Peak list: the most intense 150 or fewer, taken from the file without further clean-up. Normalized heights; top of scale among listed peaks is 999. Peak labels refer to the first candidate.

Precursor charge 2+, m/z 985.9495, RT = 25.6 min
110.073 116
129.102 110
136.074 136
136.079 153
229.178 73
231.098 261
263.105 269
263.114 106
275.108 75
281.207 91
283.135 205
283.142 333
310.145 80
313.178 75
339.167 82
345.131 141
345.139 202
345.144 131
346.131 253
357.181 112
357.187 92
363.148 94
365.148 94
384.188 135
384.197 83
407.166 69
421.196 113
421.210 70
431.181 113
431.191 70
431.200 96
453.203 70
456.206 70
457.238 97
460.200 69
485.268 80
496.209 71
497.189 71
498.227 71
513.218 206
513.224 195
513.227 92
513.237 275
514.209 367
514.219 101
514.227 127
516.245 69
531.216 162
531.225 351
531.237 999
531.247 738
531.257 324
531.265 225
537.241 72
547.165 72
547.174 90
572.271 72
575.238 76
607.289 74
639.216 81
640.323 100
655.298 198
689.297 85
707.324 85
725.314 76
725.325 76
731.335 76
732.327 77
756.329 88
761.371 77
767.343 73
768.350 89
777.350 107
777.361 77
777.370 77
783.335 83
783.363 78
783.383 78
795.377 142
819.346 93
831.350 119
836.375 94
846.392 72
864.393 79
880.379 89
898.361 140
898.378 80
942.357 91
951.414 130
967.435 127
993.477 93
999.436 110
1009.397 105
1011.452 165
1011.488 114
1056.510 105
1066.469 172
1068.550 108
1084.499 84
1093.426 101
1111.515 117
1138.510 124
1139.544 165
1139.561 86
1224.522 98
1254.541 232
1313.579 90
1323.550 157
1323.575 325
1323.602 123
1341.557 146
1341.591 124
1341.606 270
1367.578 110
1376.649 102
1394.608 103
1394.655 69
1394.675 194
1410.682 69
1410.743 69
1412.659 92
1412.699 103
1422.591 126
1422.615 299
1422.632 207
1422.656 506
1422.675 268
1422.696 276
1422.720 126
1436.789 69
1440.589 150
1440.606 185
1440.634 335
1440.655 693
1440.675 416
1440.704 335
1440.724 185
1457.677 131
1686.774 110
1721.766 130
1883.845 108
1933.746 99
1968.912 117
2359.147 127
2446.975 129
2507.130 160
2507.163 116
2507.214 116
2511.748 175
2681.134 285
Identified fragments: 110.07: imm(H); 231.10: y2-18; 283.14: internal-PAN; 339.17: b3-18; 345.14: y3-18; 346.13: y3-17; 357.18: b3; 363.15: y3; 384.19: internal-PANT; 421.20: internal-PWH; 513.23: y5-18; 514.21: y5-17; 531.24: y5; 640.32: b5; 655.30: internal-PWHSF; 777.35: b6; 846.39: b7-18; 864.39: b7; 993.48: b8-18; 1011.45: b8; 1111.52: a10; 1139.54: b10; 1254.54: b11; 1313.58: y13-18; 1323.58: b12-18; 1341.59: b12; 1412.66: a13; 1422.63: b13-18; 1440.66: b13
Call: DLQPWHSFGADSVPANTE
Assignment confidence: firm
Not ruled out: n/a
Precursor mass error: +1.9 ppm
Intensity explained: 27%
Protein match: Amyloid-beta precursor protein (APP, P05067)
Taxon: Homo sapiens
Observed mass: 1969.884 Da
Order not shown by the fragments: D1-Q3, P4-W5, G9-A10, P14-A15, N16-E18

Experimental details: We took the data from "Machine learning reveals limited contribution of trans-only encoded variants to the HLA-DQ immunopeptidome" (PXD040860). The sample was taken from Homo sapiens. Sample details: run type: fraction series; strain: IHW09093; material: HLA-homozygous B lymphoblastoid cells; medium: RPMI with 15% fetal bovine serum and sodium pyruvate; extract: HLA-DQ-bound peptides (SPVL3 antibody affinity eluate); fraction: RP-HPLC fraction 22. The spectra come from peptides that were not subjected to protease digestion. Measured on TripleTOF 5600.